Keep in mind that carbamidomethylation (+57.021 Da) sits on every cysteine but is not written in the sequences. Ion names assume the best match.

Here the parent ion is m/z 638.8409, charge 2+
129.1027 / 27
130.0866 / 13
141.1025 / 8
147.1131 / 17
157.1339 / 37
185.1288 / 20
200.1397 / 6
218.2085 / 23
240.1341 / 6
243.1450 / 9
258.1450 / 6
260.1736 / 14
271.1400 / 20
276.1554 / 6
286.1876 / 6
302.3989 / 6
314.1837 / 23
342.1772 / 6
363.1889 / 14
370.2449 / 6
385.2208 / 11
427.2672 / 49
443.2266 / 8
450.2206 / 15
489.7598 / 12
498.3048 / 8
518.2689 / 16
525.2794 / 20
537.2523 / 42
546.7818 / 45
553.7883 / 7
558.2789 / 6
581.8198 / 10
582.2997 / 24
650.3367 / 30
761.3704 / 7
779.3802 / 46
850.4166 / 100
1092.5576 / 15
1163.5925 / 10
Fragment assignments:
- 147.1131: y1
- 276.1554: y2
- 363.1889: y3
- 450.2206: y4
- 537.2523: y5
- 650.3367: y6
- 779.3802: y7
- 850.4166: y8
- 1092.5576: y9
- 546.7818: y9++
- 1163.5925: y10
- 582.2997: y10++
- 185.1288: b2
- 427.2672: b3
- 498.3048: b4
- 129.1027: y1-H2O
- 130.0866: y1-NH3
- 258.1450: y2-H2O
- 761.3704: y7-H2O
- 157.1339: a2
- 286.1876: int(AK(gg)-CO)
- 314.1837: int(AK(gg))
- 385.2208: int(AK(gg)A)
- 443.2266: int(K(gg)AE)
Putative peptide: IAK(gg)AEISSSEK, probability 99%
Mods: a diglycine remnant of ubiquitin on K3 | Elemental formula: C53H93N15O21 | Monoisotopic mass: 1275.6670 Da | Precursor error: +0.2 ppm | Intensity explained: 77% | Cleavages seen: 10 of 10 | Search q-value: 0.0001 | Protein match: E3 ubiquitin-protein ligase UBR5 (UBR5, O95071) | Position in protein: 1139-1149 | Residues the ladder does not order: none

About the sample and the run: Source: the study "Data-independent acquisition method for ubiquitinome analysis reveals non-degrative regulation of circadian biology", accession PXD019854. Sample: Homo sapiens. The sample: strain: U2OS; material: cells; treatment: MG132 (proteasome inhibitor); dose: 10 µM; time: 4 h; medium: DMEM with 10% fetal bovine serum; extract: diGly (K-ε-GG) antibody enrichment; fraction: pool P1. Protease: trypsin. Fragmentation by HCD; spectra measured on Q Exactive.